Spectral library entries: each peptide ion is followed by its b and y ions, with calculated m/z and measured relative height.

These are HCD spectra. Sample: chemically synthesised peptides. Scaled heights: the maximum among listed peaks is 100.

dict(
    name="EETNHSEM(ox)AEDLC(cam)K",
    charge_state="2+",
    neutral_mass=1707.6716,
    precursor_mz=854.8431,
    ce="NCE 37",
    peakList=[(147.113, 30, "y1"), (259.092, 15, "b2"), (307.143, 100, "y2"), (420.228, 33, "y3"), (535.254, 13, "y4"), (611.242, 23, "b5"), (698.274, 7, "b6"), (735.334, 7, "y6"), (827.317, 10, "b7"), (1289.459, 9, "b11")]
)

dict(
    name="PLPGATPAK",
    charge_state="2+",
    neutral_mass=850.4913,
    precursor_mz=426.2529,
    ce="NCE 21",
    peakList=[(147.113, 1, "y1"), (211.144, 40, "b2"), (218.150, 1, "y2"), (308.197, 1, "b3"), (315.203, 2, "y3"), (321.184, 48, "y7^2"), (365.218, 1, "b4"), (377.727, 3, "y8^2"), (416.250, 1, "y4"), (436.255, 1, "b5"), (487.287, 1, "y5"), (537.303, 1, "b6"), (544.309, 2, "y6"), (641.362, 100, "y7"), (705.393, 1, "b8"), (754.446, 2, "y8")]
)

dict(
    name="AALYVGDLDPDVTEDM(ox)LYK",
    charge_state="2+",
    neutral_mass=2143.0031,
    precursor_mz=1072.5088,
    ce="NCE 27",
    peakList=[(143.081, 1, "b2"), (147.113, 3, "y1"), (256.166, 50, "b3"), (419.229, 51, "b4"), (518.297, 31, "b5"), (570.296, 8, "y4"), (575.319, 4, "b6"), (613.784, 3, "y10^2"), (685.323, 8, "y5"), (690.346, 13, "b7"), (803.430, 7, "b8"), (814.365, 7, "y6"), (863.398, 5, "y15^2"), (915.413, 18, "y7"), (918.457, 12, "b9"), (944.930, 9, "y16^2"), (1014.481, 10, "y8"), (1015.509, 3, "b10"), (1129.508, 5, "y9"), (1226.561, 100, "y10"), (1341.588, 42, "y11"), (1454.672, 15, "y12"), (1569.699, 12, "y13"), (1626.720, 60, "y14"), (1725.789, 19, "y15")]
)

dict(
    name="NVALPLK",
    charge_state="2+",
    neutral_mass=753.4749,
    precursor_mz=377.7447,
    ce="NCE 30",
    peakList=[(147.113, 48, "y1"), (214.119, 24, "b2"), (260.197, 14, "y2"), (285.156, 12, "b3"), (357.250, 100, "y3"), (470.334, 18, "y4"), (495.293, 8, "b5"), (541.371, 75, "y5"), (640.439, 7, "y6")]
)

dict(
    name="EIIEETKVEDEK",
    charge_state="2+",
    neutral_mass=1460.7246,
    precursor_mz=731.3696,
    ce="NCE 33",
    peakList=[(147.113, 18, "y1"), (243.134, 100, "b2"), (276.155, 41, "y2"), (356.218, 12, "b3"), (391.182, 16, "y3"), (422.227, 1, "b7^2"), (424.722, 2, "y7^2"), (485.261, 7, "b4"), (489.243, 4, "y8^2"), (520.225, 25, "y4"), (553.764, 16, "y9^2"), (610.306, 36, "y10^2"), (614.303, 4, "b5"), (619.293, 34, "y5"), (666.848, 6, "y11^2"), (715.351, 3, "b6"), (747.388, 23, "y6"), (843.446, 2, "b7"), (848.436, 41, "y7"), (942.514, 5, "b8"), (977.479, 46, "y8"), (1071.557, 4, "b9"), (1106.521, 68, "y9"), (1186.584, 9, "b10"), (1219.605, 50, "y10"), (1315.626, 2, "b11"), (1332.689, 1, "y11")]
)

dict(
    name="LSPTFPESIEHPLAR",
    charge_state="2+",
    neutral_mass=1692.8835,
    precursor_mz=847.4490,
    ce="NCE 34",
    peakList=[(175.119, 5, "y1"), (201.123, 3, "b2"), (246.156, 2, "y2"), (298.176, 1, "b3"), (359.240, 1, "y3"), (399.224, 3, "b4"), (456.293, 21, "y4"), (461.759, 3, "y8^2"), (526.280, 1, "y9^2"), (546.292, 2, "b5"), (574.807, 22, "y10^2"), (593.352, 25, "y5"), (648.341, 8, "y11^2"), (698.865, 1, "y12^2"), (722.394, 11, "y6"), (747.391, 4, "y13^2"), (790.907, 1, "y14^2"), (835.478, 7, "y7"), (859.420, 1, "b8"), (922.510, 17, "y8"), (1051.553, 9, "y9"), (1148.606, 100, "y10"), (1295.674, 10, "y11"), (1396.722, 5, "y12"), (1493.775, 3, "y13")]
)

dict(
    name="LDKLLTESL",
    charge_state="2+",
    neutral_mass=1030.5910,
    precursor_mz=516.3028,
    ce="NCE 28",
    peakList=[(132.102, 50, "y1"), (219.134, 100, "y2"), (229.118, 14, "b2"), (342.718, 1, "b6^2"), (348.177, 6, "y3"), (357.213, 11, "b3"), (407.239, 6, "b7^2"), (449.224, 15, "y4"), (450.755, 8, "b8^2"), (470.297, 28, "b4"), (562.308, 4, "y5"), (583.381, 36, "b5"), (675.392, 2, "y6"), (684.429, 13, "b6"), (803.487, 21, "y7"), (813.472, 26, "b7"), (900.504, 23, "b8"), (918.514, 23, "y8")]
)

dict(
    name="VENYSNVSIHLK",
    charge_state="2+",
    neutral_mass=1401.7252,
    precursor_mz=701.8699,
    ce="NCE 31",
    peakList=[(147.113, 12, "y1"), (229.118, 81, "b2"), (260.197, 18, "y2"), (343.161, 59, "b3"), (397.256, 60, "y3"), (449.261, 2, "y8^2"), (506.225, 8, "b4"), (510.340, 14, "y4"), (530.793, 6, "y9^2"), (587.814, 15, "y10^2"), (593.257, 2, "b5"), (597.372, 60, "y5"), (652.336, 8, "y11^2"), (696.440, 23, "y6"), (707.299, 3, "b6"), (806.368, 4, "b7"), (810.483, 36, "y7"), (893.400, 1, "b8"), (897.515, 100, "y8"), (1060.579, 36, "y9"), (1143.543, 4, "b10"), (1174.621, 51, "y10"), (1256.627, 1, "b11"), (1303.664, 6, "y11")]
)